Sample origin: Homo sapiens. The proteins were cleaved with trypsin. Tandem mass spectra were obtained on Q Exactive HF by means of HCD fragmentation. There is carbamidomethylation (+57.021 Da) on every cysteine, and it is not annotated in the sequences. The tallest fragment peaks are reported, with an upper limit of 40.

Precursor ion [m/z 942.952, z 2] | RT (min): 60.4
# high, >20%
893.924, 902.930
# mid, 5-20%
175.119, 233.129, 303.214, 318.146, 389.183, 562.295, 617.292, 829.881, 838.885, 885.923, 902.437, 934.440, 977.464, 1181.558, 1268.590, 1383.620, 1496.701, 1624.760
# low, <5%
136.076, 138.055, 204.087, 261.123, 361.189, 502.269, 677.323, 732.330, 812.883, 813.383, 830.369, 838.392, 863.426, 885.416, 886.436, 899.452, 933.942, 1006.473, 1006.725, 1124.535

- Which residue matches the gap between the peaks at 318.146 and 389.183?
  The gap amounts to 71.037; the matching residue is alanine (A) at residue mass 71.037.

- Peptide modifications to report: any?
  No, none.

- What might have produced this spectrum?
  PYGALDSGFNSVDSGDKR
ID confidence: fairly confident, 90%

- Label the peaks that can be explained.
  y1 = 175.119, y2 = 303.214, y5 = 562.295, y6 = 677.323, y8 = 863.426, y9 = 977.464, y10 = 1124.535, y11 = 1181.558, y12 = 1268.590, y13 = 1383.620, y14 = 1496.701, y16 = 1624.760, y16²⁺ = 812.883, b2 = 261.123, b3 = 318.146, b4 = 389.183, b5 = 502.269, b6 = 617.292, y17-H2O²⁺ = 885.416, a2 = 233.129, a4 = 361.189, prec-H2O²⁺ = 933.942, imm. Y = 136.076, y16²⁺ M+1 = 813.383, y17-H2O²⁺ M+1 = 885.923, prec-H2O²⁺ M+1 = 934.440

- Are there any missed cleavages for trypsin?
  Yes: after K17 (1 in all).

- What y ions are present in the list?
  y1, y2, y5, y6, y8, y9, y10, y11, y12, y13, y14 and y16.

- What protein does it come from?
  DISP complex protein LRCH3 (LRCH3, Q96II8), residues 305 to 322.

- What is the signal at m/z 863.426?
  The signal at m/z 863.426 is annotated y8: the last 8 residues (SVDSGDKR), charge 1+.